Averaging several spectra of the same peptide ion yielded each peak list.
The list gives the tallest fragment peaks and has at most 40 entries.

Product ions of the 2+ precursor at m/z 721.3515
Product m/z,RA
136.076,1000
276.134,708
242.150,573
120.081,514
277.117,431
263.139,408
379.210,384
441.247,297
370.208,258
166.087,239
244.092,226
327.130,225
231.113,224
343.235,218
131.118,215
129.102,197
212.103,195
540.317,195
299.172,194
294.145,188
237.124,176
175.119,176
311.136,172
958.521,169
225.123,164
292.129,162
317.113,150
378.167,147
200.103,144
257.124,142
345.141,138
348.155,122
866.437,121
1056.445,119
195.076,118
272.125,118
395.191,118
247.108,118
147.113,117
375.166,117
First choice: LQQAVDQTYTQF - very strong, 99%
Chemical formula: C64H96N16O22; Theoretical neutral mass: 1440.6885 Da; Residues the ladder does not order: L1-Q2, D6-Y9
Annotation:
immonium Y 136.076
y2-H2O 276.134
b2 242.150
immonium F 120.081
y2-NH3 277.117
b4 441.247
b3 370.208
y1 166.087
DQ internal 244.092
DQT-H2O internal 327.130
b5 540.317
QAV internal 299.172
y2 294.145
b2-NH3 225.123
y3-NH3 378.167
QA internal 200.103
QQ internal 257.124
DQT internal 345.141
b8-H2O 866.437
y3 395.191

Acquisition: Material from Escherichia coli was analysed. Fragmentation technique: HCD.